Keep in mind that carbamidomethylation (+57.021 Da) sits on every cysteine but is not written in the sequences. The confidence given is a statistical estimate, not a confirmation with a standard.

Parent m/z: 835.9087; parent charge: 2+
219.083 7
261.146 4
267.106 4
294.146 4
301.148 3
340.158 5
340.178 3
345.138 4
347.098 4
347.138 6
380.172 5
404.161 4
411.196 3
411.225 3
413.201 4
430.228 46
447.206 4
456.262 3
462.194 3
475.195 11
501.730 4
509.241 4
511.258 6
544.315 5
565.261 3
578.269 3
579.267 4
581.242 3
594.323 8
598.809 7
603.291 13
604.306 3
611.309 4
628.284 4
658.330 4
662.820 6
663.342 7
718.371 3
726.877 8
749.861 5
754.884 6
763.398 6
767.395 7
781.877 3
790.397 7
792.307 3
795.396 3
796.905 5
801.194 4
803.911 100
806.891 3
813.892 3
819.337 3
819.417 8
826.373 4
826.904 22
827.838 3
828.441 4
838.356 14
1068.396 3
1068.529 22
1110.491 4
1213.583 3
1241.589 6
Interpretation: M[+15.9949]AQGAKPGEGGQLPGEK
Certainty: good
PTMs: oxidation on M1 | Chemical formula: C69H115N21O25S | Calculated monoisotopic mass: 1669.8094 Da | Error: -3.9 ppm | Matched intensity: 55% | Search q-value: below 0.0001 | Order taken from the database: M1-A2, P7-L13, P14-K17
Fragment annotation: b3 at 347.138; b4 at 404.161; b5-CH4SO at 411.196; y4-NH3 at 413.201; y4 at 430.228; b5 at 475.195; y12++ at 598.809; b6 at 603.291; y15++ at 726.877; y8-H2O at 767.395; precursor-CH4SO++ at 803.911; precursor-H2O++ at 826.904; y11 at 1068.529; b12-H2O at 1110.491; b13 at 1241.589

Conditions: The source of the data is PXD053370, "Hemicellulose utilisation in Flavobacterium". Derived from Flavobacterium sp. F52. Recorded for this sample: material: whole cells; medium: minimal A medium with glucose. The protease used was trypsin. Acquired on Orbitrap Fusion.